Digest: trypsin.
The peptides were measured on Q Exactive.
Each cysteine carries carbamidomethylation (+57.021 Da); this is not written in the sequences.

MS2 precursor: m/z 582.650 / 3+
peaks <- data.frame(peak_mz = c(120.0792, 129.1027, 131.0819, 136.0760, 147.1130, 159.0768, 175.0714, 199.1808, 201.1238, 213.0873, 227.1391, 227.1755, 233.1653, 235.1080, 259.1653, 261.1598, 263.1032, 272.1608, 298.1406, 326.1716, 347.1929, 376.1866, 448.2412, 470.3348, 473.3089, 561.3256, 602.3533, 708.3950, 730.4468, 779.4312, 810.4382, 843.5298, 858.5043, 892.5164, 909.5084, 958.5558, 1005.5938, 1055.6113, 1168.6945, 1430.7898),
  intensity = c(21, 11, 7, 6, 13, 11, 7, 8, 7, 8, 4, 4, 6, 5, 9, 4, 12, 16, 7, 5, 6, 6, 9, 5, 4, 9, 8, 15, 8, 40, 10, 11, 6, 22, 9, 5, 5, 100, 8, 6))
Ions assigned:
147.1130	y1
473.3089	y4
602.3533	y5
730.4468	y6
843.5298	y7
958.5558	y8
1055.6113	y9
1168.6945	y10
1430.7898	y12
129.1027	y1-H2O
298.1406	b3-H2O
175.0714	a2
201.1238	int(SI)
213.0873	int(PD)
233.1653	int(IF-CO)
235.1080	int(FD-CO)
261.1598	int(IF)
263.1032	int(FD)
326.1716	int(DIP)
376.1866	int(IFD)
120.0792	immonium F
What it could be:
#1 DSIFDIPDIKENLVK: 0.99
Modifications: none
Backbone bonds with an ion: 9 of 14
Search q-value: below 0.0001
Probable co-eluting peptide: SALLAFLTAEK (2+), giving b2 159.0768, b3 272.1608, y3 347.1929, y4 448.2412, y5 561.3256, y6 708.3950, y7 779.4312, y8 892.5164, y9 1005.5938